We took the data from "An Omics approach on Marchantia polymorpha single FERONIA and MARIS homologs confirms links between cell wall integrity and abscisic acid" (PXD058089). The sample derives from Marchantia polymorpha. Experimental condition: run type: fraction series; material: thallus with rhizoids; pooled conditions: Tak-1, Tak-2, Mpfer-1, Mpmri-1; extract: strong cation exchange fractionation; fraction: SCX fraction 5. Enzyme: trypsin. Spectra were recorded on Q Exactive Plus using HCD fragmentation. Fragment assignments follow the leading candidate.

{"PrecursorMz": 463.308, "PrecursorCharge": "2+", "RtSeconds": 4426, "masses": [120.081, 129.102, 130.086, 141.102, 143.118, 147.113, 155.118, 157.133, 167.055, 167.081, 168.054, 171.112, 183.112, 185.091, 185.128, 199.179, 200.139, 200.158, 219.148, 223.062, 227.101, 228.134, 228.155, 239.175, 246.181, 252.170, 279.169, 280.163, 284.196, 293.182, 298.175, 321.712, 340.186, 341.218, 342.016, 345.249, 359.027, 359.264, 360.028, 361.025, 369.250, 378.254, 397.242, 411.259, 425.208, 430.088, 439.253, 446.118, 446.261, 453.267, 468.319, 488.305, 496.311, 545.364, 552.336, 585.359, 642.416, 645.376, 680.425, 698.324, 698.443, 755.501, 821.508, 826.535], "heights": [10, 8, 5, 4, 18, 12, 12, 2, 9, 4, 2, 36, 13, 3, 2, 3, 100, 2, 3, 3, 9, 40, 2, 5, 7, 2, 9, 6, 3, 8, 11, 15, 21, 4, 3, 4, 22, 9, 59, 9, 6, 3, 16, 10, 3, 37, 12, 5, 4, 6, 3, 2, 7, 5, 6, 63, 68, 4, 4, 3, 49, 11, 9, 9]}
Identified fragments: 147.113: y1 +K | 246.181: y2 +V | 345.249: y3 +V | 545.364: y5 +SI | 642.416: y6 +P | 321.712: y6^2+ | 755.501: y7 +I | 378.254: y7^2+ | 826.535: y8 +A | 171.112: b2 +VA | 284.196: b3 +I | 129.102: y1-H2O | 130.086: y1-NH3 | 369.250: y7-H2O^2+ | 143.118: a2 | 280.163: internal IPS-H2O | 298.175: internal IPS | 397.242: internal PSIV | 411.259: internal IPSI | 496.311: internal PSIVV
Interpretation: VAIPSIVVK
Probability: 99%
Intensity explained: 31% | Bond coverage: 7 of 8 | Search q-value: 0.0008 | Source protein: DUF8206 domain-containing protein (MARPO_0110s0037, A0A2R6WCG7) | Precursor neutral mass: 924.601 Da
Probable second peptide in the scan: NIIPELVK, 2+, precursor 463.29. Ions: 228.134: b2 | 341.218: b3 | 359.264: y3 | 488.305: y4 | 585.359: y5 | 698.443: y6